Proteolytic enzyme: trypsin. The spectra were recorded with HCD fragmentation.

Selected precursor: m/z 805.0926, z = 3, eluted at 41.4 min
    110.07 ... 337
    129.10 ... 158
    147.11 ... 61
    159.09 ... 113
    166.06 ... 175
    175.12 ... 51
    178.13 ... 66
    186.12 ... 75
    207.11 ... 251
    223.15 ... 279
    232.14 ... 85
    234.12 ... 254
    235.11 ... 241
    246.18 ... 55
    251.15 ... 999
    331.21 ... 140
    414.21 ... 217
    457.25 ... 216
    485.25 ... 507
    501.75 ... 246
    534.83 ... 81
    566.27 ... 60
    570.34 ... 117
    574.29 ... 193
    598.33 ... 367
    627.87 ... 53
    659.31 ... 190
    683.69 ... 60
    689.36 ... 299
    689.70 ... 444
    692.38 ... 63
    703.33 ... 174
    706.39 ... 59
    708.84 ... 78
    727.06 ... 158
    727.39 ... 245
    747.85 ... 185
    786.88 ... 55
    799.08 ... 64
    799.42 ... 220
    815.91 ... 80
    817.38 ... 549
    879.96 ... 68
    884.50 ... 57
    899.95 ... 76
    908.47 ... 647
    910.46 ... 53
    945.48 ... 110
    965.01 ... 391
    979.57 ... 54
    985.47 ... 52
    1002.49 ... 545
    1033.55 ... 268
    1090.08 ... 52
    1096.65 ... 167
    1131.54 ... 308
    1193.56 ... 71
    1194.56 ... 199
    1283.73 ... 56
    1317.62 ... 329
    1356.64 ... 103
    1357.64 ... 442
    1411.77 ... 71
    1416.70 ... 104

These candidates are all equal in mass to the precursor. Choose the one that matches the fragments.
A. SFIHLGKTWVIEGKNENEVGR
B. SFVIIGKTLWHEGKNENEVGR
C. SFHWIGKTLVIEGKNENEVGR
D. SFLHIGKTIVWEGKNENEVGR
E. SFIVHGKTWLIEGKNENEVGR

D, i.e. SFLHIGKTIVWEGKNENEVGR. For the b and y ions, the match counts are 23 for A, 15 for B, 15 for C, 28 for D and 16 for E.

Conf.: 99%
Ions assigned: Imm-H (110.07) | Imm-W (159.09) | y1 (175.12) | int GK (186.12) | a2 (207.11) | int LH-CO (223.15) | y2 (232.14) | b4-H2O 2+ (234.12) | b2 (235.11) | int LH (251.15) | y3 (331.21) | a4 (457.25) | b4 (485.25) | y9 2+ (501.75) | y10 2+ (566.27) | a5 (570.34) | y5 (574.29) | b5 (598.33) | y11 2+ (659.31) | y18 3+ (689.36) | y18 3+ iso1 (689.70) | y6 (703.33) | b12 2+ (706.39) | y12 2+ (708.84) | y19 3+ (727.06) | y19 3+ iso1 (727.39) | precursor-NH3 3+ (799.42) | y14 2+ (815.91) | y7 (817.38) | y15 2+ (879.96) | b8 (884.50) | y16-NH3 2+ (899.95) | y16 2+ (908.47) | y8 (945.48) | y17 2+ (965.01) | b9-H2O (979.57) | y9-NH3 (985.47) | y9 (1002.49) | y18 2+ (1033.55) | y19 2+ (1090.08) | b10 (1096.65) | y10 (1131.54) | y11 (1317.62) | b12 (1411.77) | y12 (1416.70)